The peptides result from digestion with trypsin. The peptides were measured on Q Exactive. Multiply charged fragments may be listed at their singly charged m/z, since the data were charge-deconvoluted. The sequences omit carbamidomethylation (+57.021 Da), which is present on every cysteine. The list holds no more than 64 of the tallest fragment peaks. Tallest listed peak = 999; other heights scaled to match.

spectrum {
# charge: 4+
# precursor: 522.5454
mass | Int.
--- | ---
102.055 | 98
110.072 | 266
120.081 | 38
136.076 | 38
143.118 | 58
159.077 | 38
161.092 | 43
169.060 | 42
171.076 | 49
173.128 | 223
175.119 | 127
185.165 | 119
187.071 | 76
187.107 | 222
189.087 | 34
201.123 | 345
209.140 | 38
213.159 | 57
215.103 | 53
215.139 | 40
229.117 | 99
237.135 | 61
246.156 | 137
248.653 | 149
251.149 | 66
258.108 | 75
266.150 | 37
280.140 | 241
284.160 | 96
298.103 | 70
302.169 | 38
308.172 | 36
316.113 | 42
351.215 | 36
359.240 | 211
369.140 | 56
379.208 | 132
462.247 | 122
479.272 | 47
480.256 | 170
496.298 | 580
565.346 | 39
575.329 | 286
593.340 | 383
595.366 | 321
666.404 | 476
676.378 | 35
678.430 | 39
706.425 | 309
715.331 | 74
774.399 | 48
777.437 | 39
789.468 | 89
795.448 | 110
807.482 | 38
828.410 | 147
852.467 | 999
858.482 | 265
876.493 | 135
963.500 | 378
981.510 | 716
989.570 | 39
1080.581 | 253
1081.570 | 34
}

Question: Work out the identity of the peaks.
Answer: 175.119 is y1, 246.156 is y2, 359.240 is y3, 496.298 is y4, 248.653 is y4²⁺, 595.366 is y5, 666.404 is y6, 795.448 is y7, 852.467 is y8, 981.510 is y9, 1080.581 is y10, 280.140 is b3, 379.208 is b4, 480.256 is b5, 593.340 is b6, 706.425 is b7, 479.272 is y4-NH3, 777.437 is y7-H2O, 963.500 is y9-H2O, 462.247 is b5-H2O, 575.329 is b6-H2O, 789.468 is b8-H2O, 876.493 is b9-H2O, 989.570 is b10-H2O, 351.215 is a4, 565.346 is a6, 678.430 is a7, 159.077 is int(EG-CO), 161.092 is int(TS-CO), 169.060 is int(EG-H2O), 171.076 is int(TS-H2O), 173.128 is int(VT-CO), 185.165 is int(LV-CO), 187.071 is int(EG), 189.087 is int(TS), 201.123 is int(VT), 209.140 is int(HV-CO), 213.159 is int(LV), 215.139 is int(TL), 229.117 is int(VE), 237.135 is int(HV), 251.149 is int(HL), 258.108 is int(GEA), 284.160 is int(LTS-H2O), 298.103 is int(EGE-H2O), 302.169 is int(LTS), 308.172 is int(AHV), 316.113 is int(EGE), 102.055 is imm E, 110.072 is imm H

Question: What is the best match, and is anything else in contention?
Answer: AAHVTLLTSLVEGEAVHLAR
Assignment confidence: 0.99